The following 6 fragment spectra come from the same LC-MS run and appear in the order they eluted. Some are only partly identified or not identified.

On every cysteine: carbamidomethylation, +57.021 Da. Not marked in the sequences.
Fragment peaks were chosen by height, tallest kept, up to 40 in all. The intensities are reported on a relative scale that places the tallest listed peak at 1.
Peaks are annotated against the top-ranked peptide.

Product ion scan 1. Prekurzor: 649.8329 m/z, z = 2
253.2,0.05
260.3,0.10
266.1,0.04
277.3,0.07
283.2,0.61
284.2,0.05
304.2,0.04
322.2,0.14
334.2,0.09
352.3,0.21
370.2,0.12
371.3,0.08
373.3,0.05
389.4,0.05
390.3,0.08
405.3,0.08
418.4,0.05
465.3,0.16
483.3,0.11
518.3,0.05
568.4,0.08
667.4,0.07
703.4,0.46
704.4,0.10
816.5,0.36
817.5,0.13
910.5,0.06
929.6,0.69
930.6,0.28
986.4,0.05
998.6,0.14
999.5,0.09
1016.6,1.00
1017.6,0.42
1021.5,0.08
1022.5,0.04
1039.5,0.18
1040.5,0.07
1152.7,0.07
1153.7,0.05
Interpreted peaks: no assignments
First choice: none found

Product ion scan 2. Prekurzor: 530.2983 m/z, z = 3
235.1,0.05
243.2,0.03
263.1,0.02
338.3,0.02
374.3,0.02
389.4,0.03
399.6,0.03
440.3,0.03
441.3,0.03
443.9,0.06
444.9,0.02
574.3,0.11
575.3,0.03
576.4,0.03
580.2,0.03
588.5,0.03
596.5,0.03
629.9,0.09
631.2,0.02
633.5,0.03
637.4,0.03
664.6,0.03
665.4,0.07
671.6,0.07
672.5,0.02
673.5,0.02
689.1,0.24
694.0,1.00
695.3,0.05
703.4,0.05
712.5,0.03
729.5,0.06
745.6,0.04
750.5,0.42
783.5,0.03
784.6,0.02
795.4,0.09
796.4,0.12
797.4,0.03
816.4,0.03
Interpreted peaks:
| m/z | ion |
|---|---|
| 712.5 | b6 |
| 629.9 | b12^2+ |
| 694.0 | b14^2+ |
| 750.5 | b15^2+ |
First choice: AELLREHGPAALAGIA
Probability: 85%
Intensity explained: 48%

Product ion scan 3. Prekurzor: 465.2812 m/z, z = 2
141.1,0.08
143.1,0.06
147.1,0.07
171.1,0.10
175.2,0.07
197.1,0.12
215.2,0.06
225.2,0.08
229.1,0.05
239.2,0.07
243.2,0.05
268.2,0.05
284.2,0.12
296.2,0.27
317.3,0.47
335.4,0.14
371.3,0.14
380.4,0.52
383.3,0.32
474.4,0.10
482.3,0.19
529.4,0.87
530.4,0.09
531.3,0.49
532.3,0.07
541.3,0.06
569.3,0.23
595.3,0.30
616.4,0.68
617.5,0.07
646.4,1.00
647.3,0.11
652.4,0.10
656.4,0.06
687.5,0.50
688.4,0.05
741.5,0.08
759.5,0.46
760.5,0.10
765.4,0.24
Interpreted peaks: no assignments
First choice: unknown

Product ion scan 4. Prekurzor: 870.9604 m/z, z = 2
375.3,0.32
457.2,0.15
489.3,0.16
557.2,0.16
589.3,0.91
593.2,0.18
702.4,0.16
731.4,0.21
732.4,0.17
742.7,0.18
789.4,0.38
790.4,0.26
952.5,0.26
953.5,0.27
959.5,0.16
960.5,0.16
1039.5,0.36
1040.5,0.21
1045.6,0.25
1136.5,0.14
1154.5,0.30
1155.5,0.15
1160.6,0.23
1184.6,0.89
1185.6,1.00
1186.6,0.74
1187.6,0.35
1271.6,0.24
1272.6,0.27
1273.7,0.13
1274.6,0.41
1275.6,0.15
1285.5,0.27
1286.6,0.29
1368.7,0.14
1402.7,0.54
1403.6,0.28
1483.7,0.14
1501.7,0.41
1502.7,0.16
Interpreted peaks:
| m/z | ion |
|---|---|
| 375.3 | y3 |
| 489.3 | y4 |
| 731.4 | y6 |
| 959.5 | y8 |
| 1184.6 | y10 |
| 593.2 | y10^2+ |
| 1271.6 | y11 |
| 557.2 | b5 |
First choice: IVEQSPQLDELNSLR
Probability: 90%
Intensity explained: 19% | Taxon: Bdellovibrio bacteriovorus

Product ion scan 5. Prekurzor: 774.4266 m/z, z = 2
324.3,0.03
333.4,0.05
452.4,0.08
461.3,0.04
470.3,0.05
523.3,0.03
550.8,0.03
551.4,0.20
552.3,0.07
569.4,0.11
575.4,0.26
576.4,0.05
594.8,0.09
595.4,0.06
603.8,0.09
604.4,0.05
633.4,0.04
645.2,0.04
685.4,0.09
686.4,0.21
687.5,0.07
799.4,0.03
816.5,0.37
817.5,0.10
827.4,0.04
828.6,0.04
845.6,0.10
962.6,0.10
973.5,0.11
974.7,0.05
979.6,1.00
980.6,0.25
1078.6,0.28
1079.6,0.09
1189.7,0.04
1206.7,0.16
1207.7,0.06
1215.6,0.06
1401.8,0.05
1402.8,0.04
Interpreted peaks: no assignments
First choice: none found

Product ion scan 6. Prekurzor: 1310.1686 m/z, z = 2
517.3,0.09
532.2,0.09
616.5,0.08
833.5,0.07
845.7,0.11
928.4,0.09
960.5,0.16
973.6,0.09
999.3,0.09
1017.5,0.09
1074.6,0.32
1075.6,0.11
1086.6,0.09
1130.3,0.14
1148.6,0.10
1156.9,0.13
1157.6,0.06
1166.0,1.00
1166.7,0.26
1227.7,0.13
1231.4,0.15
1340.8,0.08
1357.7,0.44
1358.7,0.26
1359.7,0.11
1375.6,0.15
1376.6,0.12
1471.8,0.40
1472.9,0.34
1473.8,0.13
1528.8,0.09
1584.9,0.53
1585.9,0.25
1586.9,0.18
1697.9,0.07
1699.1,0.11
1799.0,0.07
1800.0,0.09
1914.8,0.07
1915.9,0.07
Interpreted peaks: no assignments
First choice: unassigned

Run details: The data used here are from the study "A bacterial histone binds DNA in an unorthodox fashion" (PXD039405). Experimental condition: organism: Bdellovibrio bacteriovorus; material: cells; extract: sucrose gradient top fraction (soluble cytosolic proteins); method: LTQ Orbitrap Velos, CID, 120 min stepped gradient. Digestion protease: trypsin. Spectra were acquired by CID fragmentation. The fragment scans are low resolution (about ±0.5 m/z).